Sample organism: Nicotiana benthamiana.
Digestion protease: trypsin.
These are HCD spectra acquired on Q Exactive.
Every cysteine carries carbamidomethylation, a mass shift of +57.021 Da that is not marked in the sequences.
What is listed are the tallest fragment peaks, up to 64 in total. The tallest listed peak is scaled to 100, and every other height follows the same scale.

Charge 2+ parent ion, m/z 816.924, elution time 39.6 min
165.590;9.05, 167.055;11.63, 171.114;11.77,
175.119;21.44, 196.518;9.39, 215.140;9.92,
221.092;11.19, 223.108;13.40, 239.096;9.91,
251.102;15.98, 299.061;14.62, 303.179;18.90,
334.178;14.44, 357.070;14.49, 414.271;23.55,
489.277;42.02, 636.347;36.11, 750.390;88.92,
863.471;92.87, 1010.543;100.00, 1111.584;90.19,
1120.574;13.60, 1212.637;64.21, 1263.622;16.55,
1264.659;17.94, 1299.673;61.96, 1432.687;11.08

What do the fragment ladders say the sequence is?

Precursor record: m/z 816.924 | charge 2+ | neutral mass 1631.833 Da.

y-ion series, C-terminus onward, starting at 19.018 (water plus a proton):
y1 175.119: +156.101 = R
y2 303.179: +128.060 = Q
y? 489.277: +186.098 = a gap that may be W, or S + V (this step gives no order)
y? 636.347: +147.070 = F
y? 750.390: +114.043 = N
y? 863.471: +113.081 = L/I
y? 1010.543: +147.072 = F
y? 1111.584: +101.041 = T
y? 1212.637: +101.053 = T
y? 1299.673: +87.036 = S
The whole peptide (MH+) lies 333.17 above the last y ion, matching a gap that may be F + W (this step gives no order)

Starting from a proton (1.007), the b series reads from the N-terminus:
b2 171.114: +170.107 = a gap that may be A + V, or G + L/I (this step gives no order)
b3 334.178: +163.064 = Y

What the steps support is <gap 170.107>YSTTFLNF<gap 186.098>QR; they leave the rest open. L stands for leucine or isoleucine, which have the same mass.

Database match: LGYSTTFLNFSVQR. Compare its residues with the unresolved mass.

- LG: calculated 170.106, observed 170.107
- SV: calculated 186.100, observed 186.098
Calculated mass 1631.831 Da; observed 1631.833 Da.

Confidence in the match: firm
Assigned peaks:
y8	1010.543
y7	863.471
y9	1111.584
y6	750.390
y10	1212.637
y11	1299.673
y4	489.277
y5	636.347
y1	175.119
y2	303.179
int(YS)	251.102
b3	334.178
int(YS-CO)	223.108
b2	171.114
int(GY)	221.092